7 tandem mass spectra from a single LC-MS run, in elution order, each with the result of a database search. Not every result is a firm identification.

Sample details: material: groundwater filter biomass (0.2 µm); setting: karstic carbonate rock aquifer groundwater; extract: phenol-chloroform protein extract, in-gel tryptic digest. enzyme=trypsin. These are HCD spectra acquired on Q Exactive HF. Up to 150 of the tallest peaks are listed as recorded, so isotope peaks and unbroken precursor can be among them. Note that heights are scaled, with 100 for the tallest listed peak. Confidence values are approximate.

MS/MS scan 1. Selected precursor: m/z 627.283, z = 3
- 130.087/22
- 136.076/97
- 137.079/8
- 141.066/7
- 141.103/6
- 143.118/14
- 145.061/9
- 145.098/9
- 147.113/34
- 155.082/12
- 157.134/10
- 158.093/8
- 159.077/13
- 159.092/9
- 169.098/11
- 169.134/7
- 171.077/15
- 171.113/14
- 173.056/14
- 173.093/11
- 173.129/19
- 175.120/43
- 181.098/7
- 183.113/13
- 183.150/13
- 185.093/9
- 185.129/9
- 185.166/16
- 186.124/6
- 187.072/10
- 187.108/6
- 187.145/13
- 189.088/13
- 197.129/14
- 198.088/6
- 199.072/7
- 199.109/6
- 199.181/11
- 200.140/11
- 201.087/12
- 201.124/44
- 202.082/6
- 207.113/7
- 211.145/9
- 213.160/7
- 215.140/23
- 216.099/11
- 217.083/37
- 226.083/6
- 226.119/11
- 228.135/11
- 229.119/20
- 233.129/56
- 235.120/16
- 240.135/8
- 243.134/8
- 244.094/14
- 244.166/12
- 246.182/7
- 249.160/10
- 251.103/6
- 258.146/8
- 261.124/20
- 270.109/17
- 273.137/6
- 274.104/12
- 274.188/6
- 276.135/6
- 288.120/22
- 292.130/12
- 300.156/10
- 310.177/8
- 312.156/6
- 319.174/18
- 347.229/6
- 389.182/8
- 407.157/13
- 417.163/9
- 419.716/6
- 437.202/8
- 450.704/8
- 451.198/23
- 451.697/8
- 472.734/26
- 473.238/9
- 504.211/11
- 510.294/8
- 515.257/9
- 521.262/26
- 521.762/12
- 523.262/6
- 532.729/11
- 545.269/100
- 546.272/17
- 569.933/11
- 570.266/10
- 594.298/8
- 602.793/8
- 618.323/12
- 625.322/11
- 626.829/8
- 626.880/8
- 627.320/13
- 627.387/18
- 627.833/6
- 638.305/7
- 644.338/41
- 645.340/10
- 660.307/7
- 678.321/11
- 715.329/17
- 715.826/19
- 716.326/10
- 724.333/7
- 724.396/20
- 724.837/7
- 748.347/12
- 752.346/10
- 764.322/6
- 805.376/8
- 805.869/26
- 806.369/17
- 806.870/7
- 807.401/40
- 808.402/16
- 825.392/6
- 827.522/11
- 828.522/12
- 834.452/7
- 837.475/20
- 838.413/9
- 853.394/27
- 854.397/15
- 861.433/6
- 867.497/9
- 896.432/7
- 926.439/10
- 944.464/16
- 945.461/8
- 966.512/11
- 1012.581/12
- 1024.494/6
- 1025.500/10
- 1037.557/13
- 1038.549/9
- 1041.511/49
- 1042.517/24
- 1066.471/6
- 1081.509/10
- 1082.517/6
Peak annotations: 545.269 y5, 136.076 immonium Y, 1041.511 y9, 175.120 y1, 644.338 y6, 807.401 y7, 472.734 y8(2+), 521.262 y9(2+), 805.869 y13(2+), 1042.517 y9+i, 715.826 y12-NH3(2+), 319.174 y3, 546.272 y5+i, 270.109 b3, 806.369 y13(2+)+i, 715.329 y12-H2O(2+), 944.464 y8, 808.402 y7+i, 173.056 b2, 407.157 int. YQN(deam), 274.104 int. EGS, 521.762 y9(2+)+i, 569.933 y14(3+), 216.099 y4-NH3(2+), 504.211 int. DPYQ, 716.326 y12-NH3(2+)+i, 570.266 y14(3+)+i, 645.340 y6+i, 145.061 a2, 473.238 y8(2+)+i, 137.079 immonium Y+i, 158.093 y1-NH3, 945.461 y8+i, 389.182 int. PYQ, 602.793 y10(2+), 724.333 y12(2+), 660.307 y11(2+), 724.837 y12(2+)+i, 806.870 y13(2+)+2i, 1024.494 y9-NH3, 764.322 int. PYQN(deam)YP, 273.137 y5(2+)
Hits:
#1 GDPYQN(deam)YPHYVPEGSR (more likely than not)
#2 GDPYQ(deam)NYPHYVPEGSR (less likely)
The site of the modification is ambiguous.

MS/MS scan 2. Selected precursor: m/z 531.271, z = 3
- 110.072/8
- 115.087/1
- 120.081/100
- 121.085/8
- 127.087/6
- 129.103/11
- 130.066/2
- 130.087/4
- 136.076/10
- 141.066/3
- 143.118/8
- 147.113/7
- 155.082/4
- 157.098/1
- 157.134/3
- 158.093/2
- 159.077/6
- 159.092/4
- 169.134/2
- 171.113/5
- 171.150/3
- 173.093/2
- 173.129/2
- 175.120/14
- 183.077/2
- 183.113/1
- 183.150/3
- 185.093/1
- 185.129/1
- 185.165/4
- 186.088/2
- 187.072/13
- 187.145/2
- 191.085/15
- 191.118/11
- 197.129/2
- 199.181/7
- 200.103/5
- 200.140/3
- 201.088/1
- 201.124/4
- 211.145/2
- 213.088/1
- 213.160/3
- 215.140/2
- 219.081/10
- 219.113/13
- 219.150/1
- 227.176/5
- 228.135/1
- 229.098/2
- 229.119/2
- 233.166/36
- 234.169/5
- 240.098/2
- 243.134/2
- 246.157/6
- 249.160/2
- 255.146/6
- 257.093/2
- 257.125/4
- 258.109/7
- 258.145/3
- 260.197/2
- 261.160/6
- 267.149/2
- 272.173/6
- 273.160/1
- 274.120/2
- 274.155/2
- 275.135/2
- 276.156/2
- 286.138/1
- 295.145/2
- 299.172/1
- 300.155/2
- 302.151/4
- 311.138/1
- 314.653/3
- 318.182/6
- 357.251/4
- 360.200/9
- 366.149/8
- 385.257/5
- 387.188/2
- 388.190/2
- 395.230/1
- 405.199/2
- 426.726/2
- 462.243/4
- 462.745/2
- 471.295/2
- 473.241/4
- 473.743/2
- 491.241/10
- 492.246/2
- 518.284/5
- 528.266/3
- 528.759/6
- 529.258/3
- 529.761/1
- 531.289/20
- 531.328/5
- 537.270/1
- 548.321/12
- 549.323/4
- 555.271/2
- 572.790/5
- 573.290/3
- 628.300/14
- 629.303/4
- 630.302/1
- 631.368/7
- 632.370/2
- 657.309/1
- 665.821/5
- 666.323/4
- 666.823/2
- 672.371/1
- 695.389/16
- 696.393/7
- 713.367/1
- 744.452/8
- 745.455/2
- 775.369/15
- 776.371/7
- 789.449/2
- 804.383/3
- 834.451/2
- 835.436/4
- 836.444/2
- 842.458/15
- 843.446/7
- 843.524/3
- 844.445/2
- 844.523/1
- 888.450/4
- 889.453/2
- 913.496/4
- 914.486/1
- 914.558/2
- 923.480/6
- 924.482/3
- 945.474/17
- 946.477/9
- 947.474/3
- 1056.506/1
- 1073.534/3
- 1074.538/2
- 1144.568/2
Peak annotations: 120.081 immonium F, 233.166 a2, 945.474 y8, 775.369 y6, 628.300 y5, 175.120 y1, 187.072 int. GE, 491.241 y4, 946.477 y8+i, 360.200 y3, 110.072 immonium H, 143.118 int. LG-CO, 121.085 immonium F+i, 258.109 int. GEA, 776.371 y6+i, 159.077 int. GE-CO, 261.160 b2, 528.759 y9-NH3(2+), 318.182 b3, 665.821 y12(2+), 572.790 y10(2+), 234.169 a2+i, 171.113 int. LG, 200.103 int. AQ, 629.303 y5+i, 666.323 y12(2+)+i, 888.450 y7, 257.125 int. AQG, 473.241 y8(2+), 947.474 y8+2i, 1073.534 y9, 314.653 y5(2+), 573.290 y10(2+)+i, 529.258 int. LFHM, 473.743 y8(2+)+i, 300.155 int. LGE, 889.453 y7+i, 1074.538 y9+i, 186.088 int. QG, 158.093 y1-NH3, 492.246 y4+i, 1144.568 y10, 183.077 int. EA-H2O, 240.098 int. GEA-H2O, 173.093 int. EA-CO, 666.823 y12(2+)+2i, 1056.506 y9-NH3, 299.172 int. QGL, 201.088 int. EA, 657.309 y12-NH3(2+), 537.270 y9(2+), 630.302 y5+2i
Hits:
#1 FLGEAQGLFHMGQR as its M+1 isotope (almost certain)
Calculated mass: 1589.7773 Da
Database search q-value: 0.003

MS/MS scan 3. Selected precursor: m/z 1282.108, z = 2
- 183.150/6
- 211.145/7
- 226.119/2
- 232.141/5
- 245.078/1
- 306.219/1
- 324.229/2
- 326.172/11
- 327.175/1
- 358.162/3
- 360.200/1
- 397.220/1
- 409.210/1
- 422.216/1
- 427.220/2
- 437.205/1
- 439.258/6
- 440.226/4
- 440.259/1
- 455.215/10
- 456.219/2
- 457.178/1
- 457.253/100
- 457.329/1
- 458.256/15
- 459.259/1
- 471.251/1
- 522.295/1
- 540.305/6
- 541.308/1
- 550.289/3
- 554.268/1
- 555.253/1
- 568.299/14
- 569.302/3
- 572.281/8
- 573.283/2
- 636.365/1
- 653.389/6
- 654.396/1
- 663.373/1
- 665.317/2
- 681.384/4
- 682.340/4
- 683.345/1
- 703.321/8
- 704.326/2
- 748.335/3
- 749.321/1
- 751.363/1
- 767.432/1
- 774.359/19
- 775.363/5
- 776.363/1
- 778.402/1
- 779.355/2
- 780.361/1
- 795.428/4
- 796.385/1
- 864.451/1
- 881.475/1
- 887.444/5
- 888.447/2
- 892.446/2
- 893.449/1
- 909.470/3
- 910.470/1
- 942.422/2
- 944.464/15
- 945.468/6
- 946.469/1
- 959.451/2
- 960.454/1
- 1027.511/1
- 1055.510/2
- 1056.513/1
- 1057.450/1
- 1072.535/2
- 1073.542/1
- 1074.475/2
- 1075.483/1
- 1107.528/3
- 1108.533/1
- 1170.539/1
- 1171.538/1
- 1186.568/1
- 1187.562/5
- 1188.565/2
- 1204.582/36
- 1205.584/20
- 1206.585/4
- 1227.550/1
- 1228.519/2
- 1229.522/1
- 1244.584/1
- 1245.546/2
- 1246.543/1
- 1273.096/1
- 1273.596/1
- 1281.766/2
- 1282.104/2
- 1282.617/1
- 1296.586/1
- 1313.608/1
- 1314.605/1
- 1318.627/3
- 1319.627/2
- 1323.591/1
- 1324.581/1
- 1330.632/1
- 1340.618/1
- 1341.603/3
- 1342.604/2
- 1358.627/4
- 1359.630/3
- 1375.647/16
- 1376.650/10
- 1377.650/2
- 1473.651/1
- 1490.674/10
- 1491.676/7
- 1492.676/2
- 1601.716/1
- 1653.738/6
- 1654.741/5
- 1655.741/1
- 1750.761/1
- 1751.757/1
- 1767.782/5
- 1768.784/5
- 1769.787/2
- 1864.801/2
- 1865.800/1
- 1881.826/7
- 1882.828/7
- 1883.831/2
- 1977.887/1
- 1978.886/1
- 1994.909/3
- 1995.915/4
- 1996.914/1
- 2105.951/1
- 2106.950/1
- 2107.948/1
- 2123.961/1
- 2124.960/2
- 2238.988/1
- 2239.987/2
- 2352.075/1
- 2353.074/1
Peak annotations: 457.253 y4, 1204.582 y11, 1205.584 y11+i, 774.359 y7, 1375.647 y13, 944.464 y9, 458.256 y4+i, 568.299 b5, 326.172 int. PLD, 1376.650 y13+i, 455.215 int. PLDE, 1490.674 y14, 572.281 y5, 703.321 y6, 1882.828 y17+i, 211.145 b2, 1881.826 y17, 1491.676 y14+i, 540.305 a5, 1653.738 y15, 945.468 y9+i, 183.150 a2, 653.389 a6, 439.258 b4, 1654.741 y15+i, 1768.784 y16+i, 775.363 y7+i, 1187.562 b10, 232.141 y2, 1767.782 y16, 887.444 y8, 1358.627 b12, 681.384 b6, 795.428 b7, 682.340 int. PLDELN, 440.226 y4-NH3, 1995.915 y18+i, 1206.585 y11+2i, 1359.630 b12+i, 358.162 int. LDE, 1318.627 y12, 1107.528 y10, 909.470 b8, 1341.603 b12-NH3, 569.302 b5+i, 1994.909 y18, 550.289 b5-H2O, 1188.565 b10+i, 1319.627 y12+i, 892.446 b8-NH3, 1377.650 y13+2i, 1883.831 y17+2i, 226.119 int. PQ, 1072.535 b9, 704.326 y6+i, 888.447 y8+i, 324.229 b3, 1342.604 b12-NH3+i, 573.283 y5+i, 2124.960 y19+i, 1055.510 b9-NH3, 1864.801 y17-NH3, 1769.787 y16+2i, 2239.987 y20+i, 456.219 int. PLDE+i, 1492.676 y14+2i, 245.078 int. DE, 1170.539 b10-NH3, 654.396 a6+i, 327.175 int. PLD+i, 541.308 a5+i, 1655.741 y15+2i, 360.200 y3, 1108.533 y10+i, 910.470 b8+i, 2238.988 y20, 778.402 b7-NH3, 2353.074 y21+i, 2123.961 y19, 1865.800 y17-NH3+i, 946.469 y9+2i, 1996.914 y18+2i, 2106.950 b19+i, 440.259 b4+i, 1750.761 y16-NH3, 683.345 int. PLDELN+i, 1273.096 prec-NH3(2+), 1186.568 y11-H2O, 663.373 b6-H2O, 555.253 y5-NH3, 459.259 y4+2i, 1227.550 b11-NH3, 1978.886 y18-NH3+i, 1751.757 y16-NH3+i, 1073.542 b9+i, 1473.651 y14-NH3, 1330.632 a12, 2352.075 y21, 1273.596 prec-NH3(2+)+i, 1977.887 y18-NH3, 554.268 y5-H2O, 893.449 b8-NH3+i, 306.219 b3-H2O, 1340.618 b12-H2O, 1056.513 b9-NH3+i, 1601.716 b14-NH3, 767.432 a7, 1171.538 b10-NH3+i, 776.363 y7+2i, 2107.948 b19+2i, 2105.951 b19, 1244.584 b11, 881.475 a8
Hits:
#1 LPLDELNNYDGNPYGLAMDPQGR as its M+1 isotope (almost certain)
Calculated mass: 2561.1857 Da
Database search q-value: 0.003

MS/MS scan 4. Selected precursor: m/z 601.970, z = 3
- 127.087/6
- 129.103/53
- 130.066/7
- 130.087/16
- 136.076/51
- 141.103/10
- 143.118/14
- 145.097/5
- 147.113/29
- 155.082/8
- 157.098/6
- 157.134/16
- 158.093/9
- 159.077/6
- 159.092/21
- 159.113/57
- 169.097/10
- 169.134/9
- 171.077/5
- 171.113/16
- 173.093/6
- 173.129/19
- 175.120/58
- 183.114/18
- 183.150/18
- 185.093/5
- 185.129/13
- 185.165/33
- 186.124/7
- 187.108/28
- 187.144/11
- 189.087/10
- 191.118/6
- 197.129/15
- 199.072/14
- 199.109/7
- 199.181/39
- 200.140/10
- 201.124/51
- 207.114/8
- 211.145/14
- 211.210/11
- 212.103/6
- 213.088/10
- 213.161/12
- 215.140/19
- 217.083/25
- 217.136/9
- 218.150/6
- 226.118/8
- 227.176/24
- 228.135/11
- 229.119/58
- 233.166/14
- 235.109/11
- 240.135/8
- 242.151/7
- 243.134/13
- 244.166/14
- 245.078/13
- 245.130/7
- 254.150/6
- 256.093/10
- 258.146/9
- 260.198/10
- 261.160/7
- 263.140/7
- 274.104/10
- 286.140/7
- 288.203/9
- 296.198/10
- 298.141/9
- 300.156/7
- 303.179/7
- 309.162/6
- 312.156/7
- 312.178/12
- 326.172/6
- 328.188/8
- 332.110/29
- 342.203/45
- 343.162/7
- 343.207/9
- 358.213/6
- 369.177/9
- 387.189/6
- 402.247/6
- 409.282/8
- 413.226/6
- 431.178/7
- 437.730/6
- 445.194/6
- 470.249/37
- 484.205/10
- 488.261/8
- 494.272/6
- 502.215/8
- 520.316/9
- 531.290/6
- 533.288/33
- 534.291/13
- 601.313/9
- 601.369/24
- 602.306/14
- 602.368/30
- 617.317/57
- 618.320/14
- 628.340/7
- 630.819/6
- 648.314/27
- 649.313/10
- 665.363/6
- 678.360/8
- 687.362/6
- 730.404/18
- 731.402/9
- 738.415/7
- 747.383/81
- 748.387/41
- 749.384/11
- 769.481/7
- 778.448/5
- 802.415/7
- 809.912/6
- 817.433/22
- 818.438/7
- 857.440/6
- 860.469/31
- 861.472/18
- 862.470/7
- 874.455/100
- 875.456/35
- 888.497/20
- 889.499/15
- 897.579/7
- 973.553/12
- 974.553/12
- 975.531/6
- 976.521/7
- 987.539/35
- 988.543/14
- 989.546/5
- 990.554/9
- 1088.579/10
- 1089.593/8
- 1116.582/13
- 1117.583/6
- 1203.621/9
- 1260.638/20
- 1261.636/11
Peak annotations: 874.455 y8, 175.120 y1, 159.113 a2, 617.317 y5, 470.249 y4, 875.456 y8+i, 987.539 y9, 332.110 int. SEN(deam), 187.108 b2, 817.433 y7, 1260.638 y12, 730.404 y6, 618.320 y5+i, 988.543 y9+i, 1116.582 y10, 312.178 y2, 1261.636 y12+i, 169.097 b2-H2O, 274.104 int. GSE, 256.093 int. GSE-H2O, 158.093 y1-NH3, 1203.621 y11, 298.141 b3-H2O, 258.146 int. LGS, 731.402 y6+i, 240.135 int. LGS-H2O, 678.360 y13-H2O(2+), 431.178 b4, 818.438 y7+i, 286.140 int. N(deam)LG, 300.156 y5-H2O(2+), 630.819 y12(2+), 309.162 y5(2+), 413.226 y3, 494.272 y9(2+), 687.362 y13(2+), 387.189 int. LGSE, 1117.583 y10+i, 437.730 y8(2+), 445.194 int. SEN(deam)L, 989.546 y9+2i
Hits:
#1 VSEN(deam)LGSEIGSIFGTHR (highly likely)
Calculated mass: 1802.8799 Da

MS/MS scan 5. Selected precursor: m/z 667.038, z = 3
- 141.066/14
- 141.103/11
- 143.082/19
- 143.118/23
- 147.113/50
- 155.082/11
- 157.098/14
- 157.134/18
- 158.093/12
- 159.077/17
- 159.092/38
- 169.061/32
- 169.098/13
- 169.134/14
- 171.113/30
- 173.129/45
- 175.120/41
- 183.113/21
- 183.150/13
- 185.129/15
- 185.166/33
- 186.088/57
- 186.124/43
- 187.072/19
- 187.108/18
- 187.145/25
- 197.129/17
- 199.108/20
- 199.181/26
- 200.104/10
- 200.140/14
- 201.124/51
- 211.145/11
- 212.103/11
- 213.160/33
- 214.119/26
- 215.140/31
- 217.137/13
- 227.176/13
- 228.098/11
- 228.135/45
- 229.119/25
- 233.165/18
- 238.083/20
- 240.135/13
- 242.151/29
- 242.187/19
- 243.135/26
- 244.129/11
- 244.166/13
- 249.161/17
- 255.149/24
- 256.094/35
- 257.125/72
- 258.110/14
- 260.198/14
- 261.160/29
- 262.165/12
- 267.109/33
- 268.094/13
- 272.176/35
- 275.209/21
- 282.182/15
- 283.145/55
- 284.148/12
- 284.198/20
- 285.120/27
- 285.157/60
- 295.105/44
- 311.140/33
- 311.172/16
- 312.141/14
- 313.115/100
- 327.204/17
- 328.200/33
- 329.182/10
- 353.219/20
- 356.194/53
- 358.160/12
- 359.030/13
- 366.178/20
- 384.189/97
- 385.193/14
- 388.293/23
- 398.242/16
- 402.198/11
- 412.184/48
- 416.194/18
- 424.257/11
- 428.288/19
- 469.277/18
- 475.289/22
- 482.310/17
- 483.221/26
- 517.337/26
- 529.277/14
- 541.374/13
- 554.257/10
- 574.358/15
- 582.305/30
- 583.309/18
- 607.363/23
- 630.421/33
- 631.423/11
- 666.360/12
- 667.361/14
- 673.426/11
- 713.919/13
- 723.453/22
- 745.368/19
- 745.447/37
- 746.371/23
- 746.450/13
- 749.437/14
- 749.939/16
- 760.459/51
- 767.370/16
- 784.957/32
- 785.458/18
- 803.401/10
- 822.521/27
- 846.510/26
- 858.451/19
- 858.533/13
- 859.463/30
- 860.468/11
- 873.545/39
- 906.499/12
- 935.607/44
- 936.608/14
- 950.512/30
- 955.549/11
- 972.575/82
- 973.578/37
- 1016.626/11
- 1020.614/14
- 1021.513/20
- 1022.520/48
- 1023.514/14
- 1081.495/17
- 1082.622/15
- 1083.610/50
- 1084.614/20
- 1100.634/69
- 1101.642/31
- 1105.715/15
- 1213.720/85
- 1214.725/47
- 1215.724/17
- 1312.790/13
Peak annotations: 313.115 b4-H2O, 1213.720 y10, 972.575 y8, 257.125 int. AAN, 1100.634 y9, 285.157 int. ANV, 356.194 int. LQN, 147.113 y1, 1083.610 y9-NH3, 412.184 b5-H2O, 1214.725 y10+i, 228.135 int. GVA, 973.578 y8+i, 745.447 y6, 256.094 b3-H2O, 630.421 y5, 784.957 y14(2+), 169.061 b2-H2O, 1101.642 y9+i, 242.151 int. VAA, 517.337 y4, 483.221 b6-H2O, 388.293 y3, 607.363 y10(2+), 275.209 y2, 1084.614 y9-NH3+i, 187.072 b2, 785.458 y14(2+)+i, 469.277 int. LQNL, 327.204 int. NVL, 1215.724 y10+2i, 159.077 a2, 767.370 b9-H2O, 398.242 int. ANVL, 749.939 y13(2+)+i, 1082.622 y9-H2O, 749.437 y13(2+), 1312.790 y11, 858.533 y7, 746.450 y6+i, 713.919 y12(2+), 358.160 int. DIE, 244.129 int. SGV, 955.549 y8-NH3, 631.423 y5+i, 554.257 b7-H2O
Hits:
#1 EGSGVAANVLQNLDIELKK as its M+1 isotope (almost certain)
Calculated mass: 1997.0793 Da
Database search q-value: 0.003

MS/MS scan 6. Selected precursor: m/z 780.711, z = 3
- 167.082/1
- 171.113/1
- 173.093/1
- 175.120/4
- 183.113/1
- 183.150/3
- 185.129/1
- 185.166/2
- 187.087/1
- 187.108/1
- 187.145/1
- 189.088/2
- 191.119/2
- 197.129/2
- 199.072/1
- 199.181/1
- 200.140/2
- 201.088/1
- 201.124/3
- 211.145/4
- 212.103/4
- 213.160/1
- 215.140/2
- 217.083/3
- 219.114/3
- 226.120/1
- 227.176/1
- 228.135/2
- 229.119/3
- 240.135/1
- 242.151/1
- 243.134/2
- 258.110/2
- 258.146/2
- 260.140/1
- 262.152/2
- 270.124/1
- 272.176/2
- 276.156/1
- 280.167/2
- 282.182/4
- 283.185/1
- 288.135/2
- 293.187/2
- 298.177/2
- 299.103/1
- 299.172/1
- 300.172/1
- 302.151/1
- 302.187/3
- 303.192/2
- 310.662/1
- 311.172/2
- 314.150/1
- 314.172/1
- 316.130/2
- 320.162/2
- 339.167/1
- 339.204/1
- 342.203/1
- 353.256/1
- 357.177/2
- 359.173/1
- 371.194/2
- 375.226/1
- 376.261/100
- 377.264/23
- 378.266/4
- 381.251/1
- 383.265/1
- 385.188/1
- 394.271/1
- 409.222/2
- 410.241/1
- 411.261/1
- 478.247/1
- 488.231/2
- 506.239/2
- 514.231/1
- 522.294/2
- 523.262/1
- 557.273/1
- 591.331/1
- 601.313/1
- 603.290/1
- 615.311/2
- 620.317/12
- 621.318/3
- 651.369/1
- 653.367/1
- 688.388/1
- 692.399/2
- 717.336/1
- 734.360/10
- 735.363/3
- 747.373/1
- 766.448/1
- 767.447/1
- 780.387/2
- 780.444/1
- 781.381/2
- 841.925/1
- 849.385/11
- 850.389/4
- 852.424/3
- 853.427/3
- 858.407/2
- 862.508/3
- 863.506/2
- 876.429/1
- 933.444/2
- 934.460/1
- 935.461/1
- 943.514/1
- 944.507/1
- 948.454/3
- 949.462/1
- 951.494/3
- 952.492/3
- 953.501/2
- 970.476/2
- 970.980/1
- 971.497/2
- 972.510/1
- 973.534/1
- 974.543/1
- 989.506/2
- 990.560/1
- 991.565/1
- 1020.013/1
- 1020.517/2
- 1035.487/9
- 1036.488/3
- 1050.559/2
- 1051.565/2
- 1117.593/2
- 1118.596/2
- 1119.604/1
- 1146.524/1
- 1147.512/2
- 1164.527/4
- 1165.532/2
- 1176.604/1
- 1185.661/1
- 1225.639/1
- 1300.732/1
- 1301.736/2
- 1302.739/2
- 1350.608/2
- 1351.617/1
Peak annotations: 620.317 y5, 849.385 y7, 734.360 y6, 1035.487 y9, 1164.527 y10, 175.120 y1, 850.389 y7+i, 1036.488 y9+i, 948.454 y8, 621.318 y5+i, 735.363 y6+i, 219.114 b2, 262.152 y2, 191.119 a2, 258.110 int. GAE, 1350.608 y11, 1165.532 y10+i, 971.497 b9-H2O, 506.239 b4, 989.506 b9, 488.231 b4-H2O, 371.194 int. IGAE, 858.407 b8-H2O, 320.162 b3, 1147.512 y10-NH3, 409.222 y3, 1146.524 y10-H2O, 717.336 y6-NH3, 478.247 a4, 601.313 b5-H2O, 876.429 b8, 242.151 int. IGA, 302.151 b3-H2O, 603.290 y5-NH3, 310.662 y5(2+), 949.462 y8+i, 1351.617 y11+i, 359.173 y6-NH3(2+), 314.172 int. AEL, 523.262 y4
Hits:
#1 FATWIGAELWESVDNPNFSR as its M+1 isotope (almost certain)
Calculated mass: 2338.1018 Da
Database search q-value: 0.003

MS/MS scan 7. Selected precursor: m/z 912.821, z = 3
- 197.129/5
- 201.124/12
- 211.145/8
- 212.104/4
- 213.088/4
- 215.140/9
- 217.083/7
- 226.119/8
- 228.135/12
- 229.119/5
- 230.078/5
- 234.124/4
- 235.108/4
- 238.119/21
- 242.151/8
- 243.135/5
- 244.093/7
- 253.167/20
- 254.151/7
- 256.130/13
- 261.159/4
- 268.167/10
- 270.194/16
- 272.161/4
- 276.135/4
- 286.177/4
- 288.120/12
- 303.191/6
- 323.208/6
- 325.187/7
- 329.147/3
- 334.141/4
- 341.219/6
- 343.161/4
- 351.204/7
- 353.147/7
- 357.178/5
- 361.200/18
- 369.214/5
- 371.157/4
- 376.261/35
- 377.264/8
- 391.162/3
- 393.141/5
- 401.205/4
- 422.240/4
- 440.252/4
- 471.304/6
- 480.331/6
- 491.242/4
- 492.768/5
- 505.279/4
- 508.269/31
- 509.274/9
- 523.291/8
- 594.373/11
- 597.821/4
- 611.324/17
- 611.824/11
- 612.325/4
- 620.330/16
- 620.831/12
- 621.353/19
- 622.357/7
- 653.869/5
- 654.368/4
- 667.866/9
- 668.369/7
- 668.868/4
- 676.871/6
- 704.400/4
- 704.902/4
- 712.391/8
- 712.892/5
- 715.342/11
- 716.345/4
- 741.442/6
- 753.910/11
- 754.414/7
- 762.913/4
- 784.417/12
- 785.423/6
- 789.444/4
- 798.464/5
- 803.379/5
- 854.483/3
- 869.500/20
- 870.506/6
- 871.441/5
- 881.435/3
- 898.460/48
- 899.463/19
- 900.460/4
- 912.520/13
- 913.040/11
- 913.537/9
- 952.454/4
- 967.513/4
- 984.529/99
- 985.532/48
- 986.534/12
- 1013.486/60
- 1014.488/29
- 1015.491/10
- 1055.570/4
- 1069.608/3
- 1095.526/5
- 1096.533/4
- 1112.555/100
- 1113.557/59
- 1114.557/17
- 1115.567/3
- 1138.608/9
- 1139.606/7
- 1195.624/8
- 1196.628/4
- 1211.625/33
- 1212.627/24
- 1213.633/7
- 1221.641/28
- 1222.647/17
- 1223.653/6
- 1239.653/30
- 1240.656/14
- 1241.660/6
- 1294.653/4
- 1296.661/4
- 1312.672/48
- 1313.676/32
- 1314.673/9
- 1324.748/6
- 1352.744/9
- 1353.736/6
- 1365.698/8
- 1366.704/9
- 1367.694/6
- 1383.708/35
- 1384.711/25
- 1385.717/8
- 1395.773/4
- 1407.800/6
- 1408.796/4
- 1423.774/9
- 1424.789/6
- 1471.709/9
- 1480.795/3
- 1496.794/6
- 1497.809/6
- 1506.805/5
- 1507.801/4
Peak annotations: 1112.555 y8, 984.529 b8, 1013.486 y7, 1113.557 y8+i, 985.532 b8+i, 898.460 y6, 1312.672 y10, 1383.708 y11, 1211.625 y9, 1313.676 y10+i, 508.269 y3, 1239.653 b11, 1014.488 y7+i, 1221.641 b11-H2O, 1384.711 y11+i, 1212.627 y9+i, 238.119 int. PGT-H2O, 253.167 b2-NH3, 869.500 b7, 899.463 y6+i, 621.353 y4, 361.200 y2, 1222.647 b11-H2O+i, 611.324 b11-H2O(2+), 1114.557 y8+2i, 620.330 b11(2+), 270.194 b2, 1240.656 b11+i, 256.130 int. PGT, 228.135 int. IN, 784.417 y5, 620.831 b11(2+)+i, 201.124 int. TV, 986.534 b8+2i, 715.342 int. PINFQD, 753.910 b14-H2O(2+), 594.373 b5, 611.824 b11-H2O(2+)+i, 268.167 int. TIA-H2O, 1015.491 y7+2i, 1314.673 y10+2i, 215.140 int. TI, 1352.744 b12, 1138.608 b10, 509.274 y3+i, 1423.774 b13, 1366.704 y11-H2O+i, 667.866 b12-H2O(2+), 1365.698 y11-H2O, 1385.717 y11+2i, 712.391 b13(2+), 211.145 int. PI, 622.357 y4+i, 668.369 b12-H2O(2+)+i, 325.187 int. PIN, 254.151 int. GTI-H2O, 244.093 int. QD, 1213.633 y9+2i, 754.414 b14-H2O(2+)+i, 1139.606 b10+i, 1241.660 b11+2i, 1497.809 y12+i, 480.331 b4, 1353.736 b12+i, 741.442 b6, 1496.794 y12, 870.506 b7+i, 1424.789 b13+i, 676.871 b12(2+), 1324.748 a12, 785.423 y5+i, 1223.653 b11-H2O+2i, 712.892 b13(2+)+i, 1095.526 y8-NH3, 197.129 int. TI-H2O, 1506.805 b14-H2O, 230.078 int. DN, 492.768 b8(2+), 369.214 int. PGTI, 393.141 int. DNY, 716.345 int. PINFQD+i, 440.252 int. PGTIA, 762.913 b14(2+), 371.157 int. DPGT, 276.135 int. FQ, 261.159 int. LF, 491.242 y3-NH3, 612.325 b11-H2O(2+)+2i, 900.460 y6+2i, 1294.653 y10-H2O, 272.161 int. GTI, 668.868 b12-H2O(2+)+2i, 1395.773 a13, 1507.801 b14-H2O+i, 286.177 int. TIA, 213.088 int. DP, 1096.533 y8-NH3+i, 881.435 y6-NH3, 391.162 int. FQD, 329.147 int. VDN, 1115.567 y8+3i
Hits:
#1 LRPINFQDPGTIATVVDNYLFWR as its M+1 isotope (almost certain)
Calculated mass: 2734.4231 Da
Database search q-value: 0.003